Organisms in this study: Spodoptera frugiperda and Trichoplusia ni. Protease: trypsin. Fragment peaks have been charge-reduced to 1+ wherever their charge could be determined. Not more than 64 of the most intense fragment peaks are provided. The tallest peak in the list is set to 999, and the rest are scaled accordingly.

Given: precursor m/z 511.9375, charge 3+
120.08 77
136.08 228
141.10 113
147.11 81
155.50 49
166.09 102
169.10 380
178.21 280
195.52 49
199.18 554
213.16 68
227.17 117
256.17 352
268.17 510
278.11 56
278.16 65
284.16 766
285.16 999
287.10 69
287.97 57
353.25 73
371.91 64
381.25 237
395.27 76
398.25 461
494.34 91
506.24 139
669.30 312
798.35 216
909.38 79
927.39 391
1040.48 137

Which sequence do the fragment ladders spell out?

The precursor is at m/z 511.9375, its charge is 3+, and its neutral mass is 1532.791 Da.

Series: y; read from: C-terminus; start: water plus a proton (19.018):
y1 147.11: +128.09 = K
y2 278.16: +131.05 = M
y4 506.24: +228.08 = a gap, perhaps M + P, or N + N
y5 669.30: +163.06 = Y
y6 798.35: +129.05 = E
y7 927.39: +129.04 = E
y8 1040.48: +113.09 = L/I
Taking the last y ion from MH+ leaves 493.32 = a gap (residues unknown)

Reading from the N-terminal end, the b series starts at a proton (1.007):
b2 227.17: +226.16 = possibly L/I + L/I
b4 395.27: +168.10 = a gap, perhaps A + P
b5 494.34: +99.07 = V

Partial sequence: [226.16][168.10]VLEEY[228.08]MK. L = Leu or Ile.

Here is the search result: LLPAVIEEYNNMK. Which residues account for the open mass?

The gap of 226.16 is LL, calculated 226.168.
The gap of 168.10 is PA, calculated 168.090.
The gap of 228.08 is NN, calculated 228.086.
The whole peptide comes to 1532.791 Da, against 1532.791 measured.

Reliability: secure
Fragment ions: 136.08: immonium Y | 147.11: y1+ | 199.18: a2+ | 227.17: b2+ | 268.17: int PAV | 278.16: y2+ | 381.25: int LPAV | 395.27: b4+ | 494.34: b5+ | 506.24: y4+ | 669.30: y5+ | 798.35: y6+ | 909.38: y7-H2O+ | 927.39: y7+ | 1040.48: y8+